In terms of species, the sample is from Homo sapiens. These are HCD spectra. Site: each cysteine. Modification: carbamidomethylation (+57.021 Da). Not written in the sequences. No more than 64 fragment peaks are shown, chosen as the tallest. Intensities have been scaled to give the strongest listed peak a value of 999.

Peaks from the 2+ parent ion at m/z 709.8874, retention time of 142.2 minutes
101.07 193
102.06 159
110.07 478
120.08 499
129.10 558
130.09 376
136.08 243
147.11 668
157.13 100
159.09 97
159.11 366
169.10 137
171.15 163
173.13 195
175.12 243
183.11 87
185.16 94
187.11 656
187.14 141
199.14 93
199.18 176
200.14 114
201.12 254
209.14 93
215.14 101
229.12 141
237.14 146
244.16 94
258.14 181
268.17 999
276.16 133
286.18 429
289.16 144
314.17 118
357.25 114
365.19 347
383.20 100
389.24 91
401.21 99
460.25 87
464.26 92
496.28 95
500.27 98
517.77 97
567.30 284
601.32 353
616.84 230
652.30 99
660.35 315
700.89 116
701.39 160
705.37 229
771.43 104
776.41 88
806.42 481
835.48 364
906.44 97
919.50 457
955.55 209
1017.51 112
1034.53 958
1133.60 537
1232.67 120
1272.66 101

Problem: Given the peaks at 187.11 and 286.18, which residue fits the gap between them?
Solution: It works out to 99.07, which fits valine (V) (residue mass 99.07).

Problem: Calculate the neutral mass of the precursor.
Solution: With 1.00728 as the proton mass, (m/z − 1.00728) × 2 = 1417.760 Da.

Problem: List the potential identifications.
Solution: VSVVDLTCRLEK (prob. 0.99)

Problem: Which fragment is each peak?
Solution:
- 102.06: imm E
- 129.10: y1-H2O
- 130.09: y1-NH3
- 147.11: y1
- 159.11: a2
- 169.10: b2-H2O
- 171.15: int(VV-CO)
- 187.11: b2
- 187.14: int(LT-CO)
- 199.14: int(VV)
- 201.12: int(DL-CO)
- 215.14: int(LT)
- 229.12: int(DL)
- 258.14: y2-H2O
- 268.17: b3-H2O
- 276.16: y2
- 286.18: b3
- 314.17: int(VVD)
- 389.24: y3
- 401.21: int(SVVD)
- 460.25: y7 2+
- 500.27: b5
- 517.77: y8 2+
- 567.30: y9 2+
- 616.84: y10 2+
- 660.35: y11 2+
- 705.37: y5
- 806.42: y6
- 919.50: y7
- 1017.51: y8-NH3
- 1034.53: y8
- 1133.60: y9
- 1232.67: y10
- 1272.66: b11

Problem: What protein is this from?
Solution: Glyceraldehyde-3-phosphate dehydrogenase (GAPDH, P04406), residues 240 to 251.

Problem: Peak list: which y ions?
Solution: y1, y2, y3, y5, y6, y7, y8, y9, y10 and y11.

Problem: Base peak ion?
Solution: At m/z 268.17 the ion is b3-H2O, which denotes the first 3 residues (VSV), charge 1+ after loss of water.

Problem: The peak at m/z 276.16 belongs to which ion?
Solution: That's y2 at m/z 276.16, in other words the last 2 residues (EK), charge 1+.